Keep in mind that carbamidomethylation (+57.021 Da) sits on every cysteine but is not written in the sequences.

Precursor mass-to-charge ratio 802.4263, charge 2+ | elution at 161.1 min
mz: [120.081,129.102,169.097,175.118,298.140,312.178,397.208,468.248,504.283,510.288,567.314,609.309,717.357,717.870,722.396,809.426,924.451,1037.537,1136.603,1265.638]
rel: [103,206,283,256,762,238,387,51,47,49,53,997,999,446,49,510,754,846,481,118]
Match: GLPAEVLDSLPAEHR [99%]
PTMs: none
Elemental formula: C70H114N20O23
Mass error: +0.9 ppm
Bond coverage: 9 of 14
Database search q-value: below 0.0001
Protein match: tRNA (cytidine(34)-2'-O)-methyltransferase (trmL, Q88CX8)
Position in protein: 109-123
Species: Pseudomonas putida
Measured neutral mass: 1602.838 Da
Order not shown by the fragments: G1-A4, P11-E13
Matched peaks: 609.309 y_5 | 1037.537 y_9 | 298.140 PAE internal | 924.451 y_8 | 809.426 y_7 | 1136.603 y_10 | 397.208 PAEV internal | 169.097 PA internal | 175.118 y_1 | 312.178 y_2 | 1265.638 y_11 | 567.314 b_6 | 468.248 b_5 | 722.396 y_6

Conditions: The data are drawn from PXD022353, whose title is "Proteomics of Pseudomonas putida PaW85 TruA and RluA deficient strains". The sample was obtained from Pseudomonas putida KT2440. The protein sample was treated with trypsin for digestion. Instrument for these spectra: LTQ Orbitrap XL.